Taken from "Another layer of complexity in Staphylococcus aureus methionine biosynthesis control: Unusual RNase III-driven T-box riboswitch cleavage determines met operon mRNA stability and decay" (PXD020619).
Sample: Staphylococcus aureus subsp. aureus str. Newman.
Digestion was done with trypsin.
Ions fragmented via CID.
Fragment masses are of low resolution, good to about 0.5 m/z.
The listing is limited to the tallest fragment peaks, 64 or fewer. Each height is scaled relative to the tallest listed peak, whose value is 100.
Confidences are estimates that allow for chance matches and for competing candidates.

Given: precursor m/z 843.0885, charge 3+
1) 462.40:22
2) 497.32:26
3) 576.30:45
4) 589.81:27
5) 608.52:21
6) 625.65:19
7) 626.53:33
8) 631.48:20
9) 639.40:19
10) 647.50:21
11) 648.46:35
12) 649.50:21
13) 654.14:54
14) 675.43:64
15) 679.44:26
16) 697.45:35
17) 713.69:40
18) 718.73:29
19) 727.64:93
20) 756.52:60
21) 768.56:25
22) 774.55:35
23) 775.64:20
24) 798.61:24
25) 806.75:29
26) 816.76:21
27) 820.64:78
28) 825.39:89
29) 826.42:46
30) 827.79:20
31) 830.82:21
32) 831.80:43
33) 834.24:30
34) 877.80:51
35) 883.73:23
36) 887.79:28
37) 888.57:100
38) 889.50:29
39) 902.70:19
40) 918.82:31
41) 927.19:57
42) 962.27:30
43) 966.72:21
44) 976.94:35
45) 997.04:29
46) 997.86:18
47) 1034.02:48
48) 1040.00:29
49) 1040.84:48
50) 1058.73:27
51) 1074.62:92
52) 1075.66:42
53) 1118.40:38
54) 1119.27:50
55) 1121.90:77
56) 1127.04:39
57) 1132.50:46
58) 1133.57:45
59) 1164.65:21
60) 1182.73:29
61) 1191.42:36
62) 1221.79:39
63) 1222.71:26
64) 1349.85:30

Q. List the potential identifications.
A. YQNKRPDYIGAFWNVVNWEK
Assignment confidence: 99%
Other candidates: none in contention

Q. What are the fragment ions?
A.
y3	462.40
y4	576.30
b9++	589.81
b11++	654.14
y5	675.43
b12++	727.64
y6	774.55
y6 isotope	775.64
b13++	820.64
b14++	877.80
y7	888.57
y7 isotope	889.50
b15++	927.19
b16++	976.94
b17++	1034.02
y8	1074.62
y8 isotope	1075.66
b18++	1127.04
b19++	1191.42
y9	1221.79
y9 isotope	1222.71
y11	1349.85

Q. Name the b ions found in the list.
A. b9, b11, b12, b13, b14, b15, b16, b17, b18 and b19.

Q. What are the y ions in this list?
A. y3, y4, y5, y6, y7, y8, y9 and y11.

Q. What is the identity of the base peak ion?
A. At m/z 888.57: y7, corresponding to the last 7 residues (NVVNWEK), charge 1+.

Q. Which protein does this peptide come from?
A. Superoxide dismutase [Mn/Fe] 1 (sodA, P0A0J1), residues 171 to 190.